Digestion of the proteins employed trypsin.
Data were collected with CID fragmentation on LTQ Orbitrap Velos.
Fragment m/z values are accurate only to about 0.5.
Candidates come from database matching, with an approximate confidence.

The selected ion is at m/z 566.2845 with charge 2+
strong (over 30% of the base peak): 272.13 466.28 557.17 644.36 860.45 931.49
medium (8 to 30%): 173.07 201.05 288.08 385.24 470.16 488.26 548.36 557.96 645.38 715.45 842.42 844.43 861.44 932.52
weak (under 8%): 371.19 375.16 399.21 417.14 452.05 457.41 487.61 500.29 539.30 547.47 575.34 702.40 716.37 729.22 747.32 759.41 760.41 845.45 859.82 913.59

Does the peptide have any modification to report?
No, nothing to report.

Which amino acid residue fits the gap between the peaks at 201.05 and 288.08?
A gap of 87.03 fits serine (S), residue mass 87.03.

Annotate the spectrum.
272.13: y2 +PR, 385.24: y3 +I, 500.29: y4 +D, 644.36: y6 +SG, 715.45: y7 +A, 844.43: y8 +E, 931.49: y9 +S, 466.28: y9^2, 201.05: b2 +SI, 288.08: b3 +S, 417.14: b4 +E, 488.26: b5 +A, 575.34: b6 +S, 747.32: b8 +GD, 860.45: b9 +I, 539.30: y5-H2O, 913.59: y9-H2O, 399.21: b4-H2O, 470.16: b5-H2O, 729.22: b8-H2O, 842.42: b9-H2O, 173.07: a2, 645.38: y6 isotope, 716.37: y7 isotope, 845.45: y8 isotope, 861.44: b9 isotope, 932.52: y9 isotope

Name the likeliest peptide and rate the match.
{"SISEASGDIPR": 0.99}

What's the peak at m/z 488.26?
It is b5 at m/z 488.26: the first 5 residues (SISEA), charge 1+.

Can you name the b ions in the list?
b2, b3, b4, b5, b6, b8 and b9.